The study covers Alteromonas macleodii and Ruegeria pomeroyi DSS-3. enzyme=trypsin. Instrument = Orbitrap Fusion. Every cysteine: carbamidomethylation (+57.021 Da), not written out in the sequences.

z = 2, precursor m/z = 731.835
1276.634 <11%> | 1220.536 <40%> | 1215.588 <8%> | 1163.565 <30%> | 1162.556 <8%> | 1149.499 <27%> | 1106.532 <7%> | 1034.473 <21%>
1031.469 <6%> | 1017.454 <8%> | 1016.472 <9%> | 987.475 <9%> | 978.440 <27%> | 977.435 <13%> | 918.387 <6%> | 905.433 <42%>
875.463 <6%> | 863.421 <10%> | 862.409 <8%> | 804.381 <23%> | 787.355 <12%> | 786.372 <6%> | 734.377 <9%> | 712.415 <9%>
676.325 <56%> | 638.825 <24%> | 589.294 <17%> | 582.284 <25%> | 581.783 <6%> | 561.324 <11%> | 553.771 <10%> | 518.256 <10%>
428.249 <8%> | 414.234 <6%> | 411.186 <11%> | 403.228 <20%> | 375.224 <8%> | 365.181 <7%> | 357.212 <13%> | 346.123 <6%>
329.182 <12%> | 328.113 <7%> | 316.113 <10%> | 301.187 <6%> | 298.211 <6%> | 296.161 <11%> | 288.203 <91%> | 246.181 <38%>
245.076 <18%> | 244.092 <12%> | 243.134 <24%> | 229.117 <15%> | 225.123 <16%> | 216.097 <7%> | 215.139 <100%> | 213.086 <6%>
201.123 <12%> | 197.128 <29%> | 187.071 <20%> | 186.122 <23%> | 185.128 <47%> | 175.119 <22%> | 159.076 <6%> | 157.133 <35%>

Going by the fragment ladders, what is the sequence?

The precursor appears at m/z 731.835 with charge 2+; its neutral mass is 1461.655 Da.

The y-ion series, read from the C-terminus, with a start of 19.018 (water plus a proton):
y1 175.119: +156.101 = R
y2 288.203: +113.084 = L/I
y3 403.228: +115.025 = D
y4 518.256: +115.028 = D
y5 589.294: +71.038 = A
y6 676.325: +87.031 = S
y7 804.381: +128.056 = Q
y8 905.433: +101.052 = T
y9 1034.473: +129.040 = E
y10 1149.499: +115.026 = D
y11 1220.536: +71.037 = A
MH+ - last y ion: 242.13 = a gap that may be E + L/I, or K + N (this step gives no order)

What the steps support is (242.13 Da)ADETQSADDLR; they leave the rest open. I and L are not distinguished.

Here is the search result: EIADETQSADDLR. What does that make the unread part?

242.13 Da is EI, whose residues add up to 242.127.
The whole peptide comes to 1461.658 Da, against 1461.655 measured.

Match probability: 99%
What each peak is: int(SA) 159.076; y1 175.119; int(AD) 187.071; int(DL-28) 201.123; a2 215.139; int(QS) 216.097; b2-18 225.123; int(DL) 229.117; b2 243.134; int(DE) 245.076; y2 288.203; b3-18 296.161; int(ADE) 316.113; int(DET-18) 328.113; int(DET) 346.123; y3 403.228; b4-18 411.186; y4 518.256; y5 589.294; y6 676.325; y7-18 786.372; y7 804.381; y8 905.433; y9-17 1017.454; y9 1034.473; y10 1149.499; y11 1220.536
Probably mixed in: ALIGKDEGDSVEVK (2+), giving b2 185.128; y2 246.181; b3 298.211; y3 375.224; y5 561.324; y8 862.409; y9 977.435; y11 1162.556